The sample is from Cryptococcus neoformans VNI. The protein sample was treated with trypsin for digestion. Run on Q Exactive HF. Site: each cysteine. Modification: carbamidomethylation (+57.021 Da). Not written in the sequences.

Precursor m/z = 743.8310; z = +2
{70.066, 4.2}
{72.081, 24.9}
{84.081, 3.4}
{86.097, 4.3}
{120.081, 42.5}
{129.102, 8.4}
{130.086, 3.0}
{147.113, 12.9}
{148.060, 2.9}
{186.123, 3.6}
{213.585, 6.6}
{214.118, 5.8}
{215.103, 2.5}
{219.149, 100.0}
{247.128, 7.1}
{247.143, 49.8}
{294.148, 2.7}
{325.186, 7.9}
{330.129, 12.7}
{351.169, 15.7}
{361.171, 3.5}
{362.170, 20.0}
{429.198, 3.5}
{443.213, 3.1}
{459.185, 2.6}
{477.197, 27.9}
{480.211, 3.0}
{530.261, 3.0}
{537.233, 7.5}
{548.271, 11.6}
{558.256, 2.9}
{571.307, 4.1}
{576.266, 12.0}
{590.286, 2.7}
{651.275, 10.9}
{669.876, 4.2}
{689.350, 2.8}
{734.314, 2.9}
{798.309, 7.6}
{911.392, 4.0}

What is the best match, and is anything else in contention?
FVDDVLM(ox)NGEGM(ox)K (0.99)

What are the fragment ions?
219.149 [a2], 247.143 [b2], 120.081 [F immonium], 477.197 [b4], 72.081 [V immonium], 362.170 [b3], 351.169 [y3], 147.113 [y1], 330.129 [internal VDD], 576.266 [b5], 548.271 [a5], 651.275 [y6], 129.102 [y1-H2O], 798.309 [y7], 537.233 [y5], 86.097 [L/I immonium], 911.392 [y8], 429.198 [internal VDDV], 84.081 [K-NH3 immonium], 443.213 [internal DDVL], 130.086 [y1-NH3], 480.211 [y4], 558.256 [b5-H2O], 734.314 [y7-CH4SO], 689.350 [b6], 294.148 [y2], 459.185 [b4-H2O], 215.103 [internal VD]

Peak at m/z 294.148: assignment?
The signal at m/z 294.148 corresponds to y2, namely the last 2 residues (MK), charge 1+.

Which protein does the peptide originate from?
Glucose-methanol-choline oxidoreductase (CNAG_05258, J9VS38), residues 473 to 485.

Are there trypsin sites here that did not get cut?
No missed sites.